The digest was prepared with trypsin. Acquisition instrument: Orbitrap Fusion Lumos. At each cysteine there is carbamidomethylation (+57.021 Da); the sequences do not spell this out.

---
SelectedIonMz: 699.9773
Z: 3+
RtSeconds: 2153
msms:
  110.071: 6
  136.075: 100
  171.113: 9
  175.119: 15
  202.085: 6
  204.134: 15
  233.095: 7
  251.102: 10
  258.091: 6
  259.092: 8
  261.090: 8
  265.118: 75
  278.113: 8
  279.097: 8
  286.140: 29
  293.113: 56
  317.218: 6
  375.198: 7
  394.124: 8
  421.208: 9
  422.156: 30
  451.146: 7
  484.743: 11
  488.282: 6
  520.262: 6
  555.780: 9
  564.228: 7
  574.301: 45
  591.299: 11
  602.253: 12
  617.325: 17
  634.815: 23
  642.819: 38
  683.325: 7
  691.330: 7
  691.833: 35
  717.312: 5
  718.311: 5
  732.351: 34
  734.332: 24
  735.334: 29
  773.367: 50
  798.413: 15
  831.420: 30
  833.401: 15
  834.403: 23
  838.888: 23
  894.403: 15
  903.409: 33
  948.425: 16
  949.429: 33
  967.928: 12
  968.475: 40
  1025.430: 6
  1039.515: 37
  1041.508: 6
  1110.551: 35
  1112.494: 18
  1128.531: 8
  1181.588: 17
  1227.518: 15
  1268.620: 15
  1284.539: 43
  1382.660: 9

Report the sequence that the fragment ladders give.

With a charge of 3+, the precursor at m/z 699.9773 amounts to 2096.910 Da as a neutral molecule.

y fragments, read from the C-terminus, starting with one water and one proton (19.018):
y1 175.119: +156.101 = R
y3 375.198: +200.079 = a gap, perhaps A + E
y4 488.282: +113.084 = L/I
y5 617.325: +129.043 = E
y6 732.351: +115.026 = D
y7 831.420: +99.069 = V
y8 968.475: +137.055 = H
y9 1039.515: +71.040 = A
y10 1110.551: +71.036 = A
y11 1181.588: +71.037 = A
y12 1268.620: +87.032 = S
y13 1382.660: +114.040 = N
Last y ion to whole peptide (MH+): 715.26 = an unassigned stretch

The b-ion series, read from the N-terminus, with a start of 1.007 (one proton):
b2 293.113: +292.106 = a gap, perhaps E + Y
b3 422.156: +129.043 = E

b 422.156 plus y 1382.660 differs from the neutral mass plus two protons by 294.11 = a gap, perhaps F + M(+15.99), or M + Y

Partial sequence: [292.106 Da]E[294.11 Da]NSAAAHVDEL[200.079 Da]R. Read L as L or I.

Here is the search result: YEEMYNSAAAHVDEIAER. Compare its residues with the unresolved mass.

292.106 Da is YE, whose residues add up to 292.106.
294.11 Da is MY, whose residues add up to 294.104.
200.079 Da is AE, whose residues add up to 200.080.
The peptide's calculated mass is 2096.911 Da.

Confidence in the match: secure
Peak labels:
110.07 → imm(H)
136.08 → imm(Y)
175.12 → y1
233.10 → EM-CO internal
259.09 → EE internal
261.09 → EM internal
265.12 → a2
278.11 → YN internal
293.11 → b2
375.20 → y3
422.16 → b3
484.74 → y8²⁺
488.28 → y4
520.26 → y9²⁺
555.78 → y10²⁺
591.30 → y11²⁺
617.33 → y5
634.82 → y12²⁺
683.33 → y13-NH3²⁺
691.83 → y13²⁺
732.35 → y6
773.37 → y14²⁺
831.42 → y7
838.89 → y15²⁺
894.40 → y16-H2O²⁺
903.41 → y16²⁺
967.93 → y17²⁺
968.48 → y8
1039.52 → y9
1110.55 → y10
1181.59 → y11
1268.62 → y12
1382.66 → y13
Probably mixed in: IGDYDVCPCIGK, 2+, precursor 698.81. Ions: b2 171.11, y2 204.13, b3 286.14, y3 317.22, b5 564.23, y5 574.30, y6 734.33, y7 833.40, y8 948.43